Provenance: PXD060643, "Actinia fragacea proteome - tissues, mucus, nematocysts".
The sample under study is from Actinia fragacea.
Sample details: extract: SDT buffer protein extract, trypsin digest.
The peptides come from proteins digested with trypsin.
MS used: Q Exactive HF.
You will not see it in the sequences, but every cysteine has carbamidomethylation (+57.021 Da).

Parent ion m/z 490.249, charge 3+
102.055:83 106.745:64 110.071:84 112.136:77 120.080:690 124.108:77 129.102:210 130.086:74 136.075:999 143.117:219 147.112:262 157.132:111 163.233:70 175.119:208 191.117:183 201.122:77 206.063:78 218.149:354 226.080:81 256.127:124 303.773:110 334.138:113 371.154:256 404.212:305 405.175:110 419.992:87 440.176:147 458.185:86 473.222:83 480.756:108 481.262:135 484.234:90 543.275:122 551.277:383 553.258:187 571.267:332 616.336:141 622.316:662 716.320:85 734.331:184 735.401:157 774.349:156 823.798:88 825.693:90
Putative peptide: SPASDLYIAFGEAK
Certainty: 99%
Monoisotopic mass: 1467.7246 Da; Order not shown by the fragments: S1-A3, S4-D5, G11-E12
Explained peaks:
* 102.055 = immonium E
* 120.080 = immonium F
* 129.102 = y1-H2O
* 130.086 = y1-NH3
* 136.075 = immonium Y
* 147.112 = y1
* 201.122 = y2-NH3
* 218.149 = y2
* 256.127 = b3
* 334.138 = internal-FGE
* 371.154 = internal-PASD
* 404.212 = y4
* 405.175 = internal-AFGE
* 440.176 = b5-H2O
* 458.185 = b5
* 484.234 = internal-PASDL
* 543.275 = a6
* 551.277 = y5
* 553.258 = b6-H2O
* 571.267 = b6
* 622.316 = y6
* 716.320 = b7-H2O
* 734.331 = b7
* 735.401 = y7